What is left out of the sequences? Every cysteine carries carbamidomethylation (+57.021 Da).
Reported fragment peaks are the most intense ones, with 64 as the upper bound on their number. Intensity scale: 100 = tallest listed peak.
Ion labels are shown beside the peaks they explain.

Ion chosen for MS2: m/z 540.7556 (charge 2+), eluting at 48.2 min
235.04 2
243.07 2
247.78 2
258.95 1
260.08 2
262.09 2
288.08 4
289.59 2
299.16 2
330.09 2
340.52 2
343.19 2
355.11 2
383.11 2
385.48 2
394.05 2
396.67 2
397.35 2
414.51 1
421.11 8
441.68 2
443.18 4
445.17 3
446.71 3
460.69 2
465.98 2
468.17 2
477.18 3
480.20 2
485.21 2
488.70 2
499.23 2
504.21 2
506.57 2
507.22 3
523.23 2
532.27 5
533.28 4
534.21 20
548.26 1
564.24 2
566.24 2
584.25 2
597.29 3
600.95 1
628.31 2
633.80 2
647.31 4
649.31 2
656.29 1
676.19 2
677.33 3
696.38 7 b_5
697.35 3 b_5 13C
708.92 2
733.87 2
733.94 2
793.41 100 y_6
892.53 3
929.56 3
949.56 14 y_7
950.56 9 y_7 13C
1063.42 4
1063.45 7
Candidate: MRM[+15.9949]CTPIR
Probability correct: 0.65
Could also be: M[+15.9949]RMCTPIR (confidence 0.10); anything else (confidence 0.25)
The site of the modification is ambiguous.
Observed mass: 1079.497 Da

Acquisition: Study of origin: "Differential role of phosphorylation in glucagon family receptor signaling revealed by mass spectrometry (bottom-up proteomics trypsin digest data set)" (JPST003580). The sample was prepared from Homo sapiens. For digestion, trypsin was used. Fragment m/z values are accurate only to about 0.5.